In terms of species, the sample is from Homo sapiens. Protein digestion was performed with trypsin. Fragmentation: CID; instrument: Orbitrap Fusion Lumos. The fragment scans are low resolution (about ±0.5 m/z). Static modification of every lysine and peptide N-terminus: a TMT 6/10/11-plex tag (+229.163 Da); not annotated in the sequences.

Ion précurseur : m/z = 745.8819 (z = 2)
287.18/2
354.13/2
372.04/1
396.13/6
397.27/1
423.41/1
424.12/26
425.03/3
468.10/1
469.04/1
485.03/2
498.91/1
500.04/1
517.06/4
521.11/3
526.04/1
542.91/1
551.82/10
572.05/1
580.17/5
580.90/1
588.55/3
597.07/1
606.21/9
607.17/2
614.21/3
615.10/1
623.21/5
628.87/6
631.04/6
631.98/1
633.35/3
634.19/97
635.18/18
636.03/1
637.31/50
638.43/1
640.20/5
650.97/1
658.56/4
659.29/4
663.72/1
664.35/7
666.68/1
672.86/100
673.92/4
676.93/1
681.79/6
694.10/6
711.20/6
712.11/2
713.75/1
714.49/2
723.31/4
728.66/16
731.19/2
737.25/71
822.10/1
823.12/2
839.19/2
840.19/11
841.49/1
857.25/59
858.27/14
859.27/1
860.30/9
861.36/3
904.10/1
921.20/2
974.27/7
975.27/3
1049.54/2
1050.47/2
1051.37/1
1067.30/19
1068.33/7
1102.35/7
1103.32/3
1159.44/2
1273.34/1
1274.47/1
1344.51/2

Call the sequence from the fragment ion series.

A precursor at m/z 745.8819 with charge 2+ means a neutral mass of 1489.749 Da.

y series, read from the C-terminus, starting from water plus a proton (19.018):
y 517.06: +498.04 = unidentified residues
y 631.04: +113.98 = N
y 857.25: +226.21 = a gap that may be E + P, or L/I + L/I (this step gives no order)
y 1067.30: +210.05 = a gap that may be L/I + P (this step gives no order)
Delta mass, final y ion to intact peptide (MH+): 423.46 = a gap that may be G + H, or P + P, after taking off the terminal +229.16 (this step gives no order)

Reading the b ions from the N-terminus, with a proton (1.007) as the start:
b1 287.18: +286.17 = G with the terminal +229.16
b2 424.12: +136.94 = H
b3 521.11: +96.99 = P
b4 634.19: +113.08 = L/I
b6 860.30: +226.11 = a gap that may be E + P, or L/I + L/I (this step gives no order)
b7 974.27: +113.97 = N
b8 1102.35: +128.08 = Q
b9 1159.44: +57.09 = G
b11 1344.51: +185.07 = a gap that may be A + N, or G + Q (this step gives no order)
From the last b ion to the whole peptide (MH+ - H2O): 128.24 = Q

Sequence with mass gaps: GHPL[gap 226.11]NQG[gap 185.07]Q. Mass does not tell L from I, so L stands for either.

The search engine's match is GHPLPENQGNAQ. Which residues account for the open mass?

PE accounts for the 226.11 gap (calc. 226.095).
NA accounts for the 185.07 gap (calc. 185.080).
The peptide's calculated mass is 1489.748 Da.

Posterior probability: 0.99
Fragment annotation:
b11 2+ 672.86
b4 634.19
y8 857.25
b10 2+ 637.31
b2 424.12
y10 1067.30
b4 M+1 635.18
y8 M+1 858.27
y8-NH3 840.19
b8 2+ 551.82
b6 860.30
a4 606.21
y10 M+1 1068.33
b8 1102.35
b7 974.27
y6 631.04
a2 396.13
y5 517.06
b7 M+1 975.27
b2 M+1 425.03
y6-NH3 614.21
b3 521.11
b6 M+1 861.36
b8 M+1 1103.32
b9 1159.44
b11 1344.51
b1 287.18
y8-H2O 839.19
y6 M+1 631.98
y6-NH3 M+1 615.10